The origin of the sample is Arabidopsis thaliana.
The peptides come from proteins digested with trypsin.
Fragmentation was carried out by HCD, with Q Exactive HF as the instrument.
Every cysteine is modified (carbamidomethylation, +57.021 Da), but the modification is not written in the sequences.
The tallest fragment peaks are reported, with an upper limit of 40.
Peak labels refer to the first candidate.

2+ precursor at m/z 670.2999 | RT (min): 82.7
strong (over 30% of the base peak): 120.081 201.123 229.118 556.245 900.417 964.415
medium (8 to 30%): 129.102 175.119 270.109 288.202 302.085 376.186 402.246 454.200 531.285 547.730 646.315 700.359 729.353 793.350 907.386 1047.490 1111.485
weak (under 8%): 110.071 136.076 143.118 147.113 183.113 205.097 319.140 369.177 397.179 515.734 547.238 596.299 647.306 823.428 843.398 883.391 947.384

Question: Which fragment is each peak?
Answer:
175.119 → y1 +R
288.202 → y2 +I
402.246 → y3 +N
531.285 → y4 +E
646.315 → y5 +D
793.350 → y6 +M[Oxidation]
397.179 → y6^2
907.386 → y7 +N
454.200 → y7^2
964.415 → y8 +G
1111.485 → y9 +F
556.245 → y9^2
229.118 → b2 +DL
376.186 → b3 +F
729.353 → y6-CH4SO
843.398 → y7-CH4SO
900.417 → y8-CH4SO
947.384 → y8-NH3
1047.490 → y9-CH4SO
547.238 → y9-H2O^2
547.730 → y9-NH3^2
201.123 → a2
205.097 → int FG
319.140 → int FGN
120.081 → immonium F

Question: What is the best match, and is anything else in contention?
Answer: DLFGNM[Oxidation]DENIR - 99%

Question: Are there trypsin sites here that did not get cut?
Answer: None were missed.

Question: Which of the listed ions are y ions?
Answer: y1, y2, y3, y4, y5, y6, y7, y8 and y9.